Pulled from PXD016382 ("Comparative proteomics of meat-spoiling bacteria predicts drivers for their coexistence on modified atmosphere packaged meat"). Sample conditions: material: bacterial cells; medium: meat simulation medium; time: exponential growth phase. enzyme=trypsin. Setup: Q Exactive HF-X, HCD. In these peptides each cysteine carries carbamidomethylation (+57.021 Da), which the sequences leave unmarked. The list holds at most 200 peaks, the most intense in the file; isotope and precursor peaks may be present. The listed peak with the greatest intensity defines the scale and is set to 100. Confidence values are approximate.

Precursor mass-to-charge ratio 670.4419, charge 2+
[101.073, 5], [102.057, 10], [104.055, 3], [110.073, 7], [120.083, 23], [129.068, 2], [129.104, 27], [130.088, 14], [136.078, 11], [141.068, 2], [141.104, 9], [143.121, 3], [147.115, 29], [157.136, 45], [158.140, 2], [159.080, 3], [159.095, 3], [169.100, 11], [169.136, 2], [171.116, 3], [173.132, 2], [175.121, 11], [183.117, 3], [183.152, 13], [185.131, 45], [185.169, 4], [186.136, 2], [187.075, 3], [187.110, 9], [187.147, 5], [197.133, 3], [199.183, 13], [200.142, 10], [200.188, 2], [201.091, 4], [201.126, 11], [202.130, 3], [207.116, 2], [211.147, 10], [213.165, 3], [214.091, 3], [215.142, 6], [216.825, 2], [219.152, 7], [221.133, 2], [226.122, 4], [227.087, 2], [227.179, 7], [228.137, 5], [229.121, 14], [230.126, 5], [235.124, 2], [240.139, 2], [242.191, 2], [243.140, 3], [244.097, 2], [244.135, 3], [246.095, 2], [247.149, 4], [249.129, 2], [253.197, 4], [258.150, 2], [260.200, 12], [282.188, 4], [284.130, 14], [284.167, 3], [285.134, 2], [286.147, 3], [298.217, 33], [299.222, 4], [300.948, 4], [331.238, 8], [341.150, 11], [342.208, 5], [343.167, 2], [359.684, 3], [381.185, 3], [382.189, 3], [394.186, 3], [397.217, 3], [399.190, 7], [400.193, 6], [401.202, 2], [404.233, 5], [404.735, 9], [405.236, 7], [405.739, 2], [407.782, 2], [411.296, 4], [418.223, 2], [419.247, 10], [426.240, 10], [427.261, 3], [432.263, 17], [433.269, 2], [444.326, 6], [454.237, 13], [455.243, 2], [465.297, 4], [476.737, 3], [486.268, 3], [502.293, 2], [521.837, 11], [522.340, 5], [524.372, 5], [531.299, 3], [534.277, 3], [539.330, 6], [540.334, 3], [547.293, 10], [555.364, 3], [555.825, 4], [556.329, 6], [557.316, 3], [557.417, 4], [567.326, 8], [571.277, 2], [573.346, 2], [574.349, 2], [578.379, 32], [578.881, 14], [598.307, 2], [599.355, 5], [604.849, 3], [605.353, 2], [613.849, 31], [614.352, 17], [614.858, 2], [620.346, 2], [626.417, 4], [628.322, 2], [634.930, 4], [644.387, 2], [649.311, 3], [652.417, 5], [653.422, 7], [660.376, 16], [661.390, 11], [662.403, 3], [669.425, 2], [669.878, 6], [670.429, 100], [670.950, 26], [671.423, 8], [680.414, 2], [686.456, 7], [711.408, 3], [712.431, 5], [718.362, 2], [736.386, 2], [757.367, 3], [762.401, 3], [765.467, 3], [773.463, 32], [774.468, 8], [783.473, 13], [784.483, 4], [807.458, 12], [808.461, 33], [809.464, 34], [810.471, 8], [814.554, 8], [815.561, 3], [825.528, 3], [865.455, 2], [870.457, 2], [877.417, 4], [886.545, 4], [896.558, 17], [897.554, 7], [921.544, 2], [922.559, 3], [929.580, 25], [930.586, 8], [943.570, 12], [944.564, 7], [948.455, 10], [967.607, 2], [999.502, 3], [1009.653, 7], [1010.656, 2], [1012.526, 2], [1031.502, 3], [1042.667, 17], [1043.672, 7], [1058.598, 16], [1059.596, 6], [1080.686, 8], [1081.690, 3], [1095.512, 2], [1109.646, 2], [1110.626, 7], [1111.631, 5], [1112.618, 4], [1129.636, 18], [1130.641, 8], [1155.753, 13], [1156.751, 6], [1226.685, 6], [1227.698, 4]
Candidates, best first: {"AILIDKEILAIK": "confident"}
Chemical formula: C63H114N14O17 | Matched intensity: 31% | Source protein: 16S rRNA (Guanine(966)-N(2))-methyltransferase RsmD (rsmD, A0AAW9K7Z3) | Precursor neutral mass: 1338.869 Da | Residues whose order the peaks leave open: A1-I2
Peak labels: {"102.057": "immonium E", "129.104": "y1-H2O", "130.088": "y1-NH3", "147.115": "y1", "157.136": "a2", "158.140": "a2 iso1", "185.131": "b2", "186.136": "b2 iso1", "242.191": "y2-H2O", "260.200": "y2", "298.217": "b3", "299.222": "b3 iso1", "331.238": "y3", "342.208": "int. LID", "407.782": "y7²⁺", "427.261": "int. EILA", "444.326": "y4", "465.297": "y8²⁺", "521.837": "y9²⁺", "522.340": "y9²⁺ iso1", "578.379": "y10²⁺", "578.881": "y10²⁺ iso1", "686.456": "y6", "765.467": "b7-H2O", "783.473": "b7", "784.483": "b7 iso1", "814.554": "y7", "815.561": "y7 iso1", "896.558": "b8", "897.554": "b8 iso1", "929.580": "y8", "930.586": "y8 iso1", "1009.653": "b9", "1010.656": "b9 iso1", "1042.667": "y9", "1043.672": "y9 iso1", "1080.686": "b10", "1081.690": "b10 iso1", "1155.753": "y10", "1156.751": "y10 iso1"}